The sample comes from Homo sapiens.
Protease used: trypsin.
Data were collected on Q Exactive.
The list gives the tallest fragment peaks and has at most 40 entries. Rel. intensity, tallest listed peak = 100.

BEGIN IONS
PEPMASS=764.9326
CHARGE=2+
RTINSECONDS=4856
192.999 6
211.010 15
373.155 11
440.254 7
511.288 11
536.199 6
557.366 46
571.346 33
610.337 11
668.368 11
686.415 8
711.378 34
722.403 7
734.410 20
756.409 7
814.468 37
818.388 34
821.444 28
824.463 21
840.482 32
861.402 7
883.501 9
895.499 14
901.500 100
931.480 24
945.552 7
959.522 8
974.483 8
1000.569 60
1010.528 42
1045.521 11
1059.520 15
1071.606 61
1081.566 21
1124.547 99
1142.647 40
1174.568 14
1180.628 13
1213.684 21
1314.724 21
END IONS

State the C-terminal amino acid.
Lysine [K].

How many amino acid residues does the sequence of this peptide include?
16 residues in total.

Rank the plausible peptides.
TLTAAAVSGAQ[+0.9840]PILSK 99%

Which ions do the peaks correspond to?
440.254  b5-18
511.288  b6-18
557.366  y5
686.415  y6
814.468  y8
901.500  y9
1000.569  y10
1071.606  y11
1142.647  y12
1213.684  y13
1314.724  y14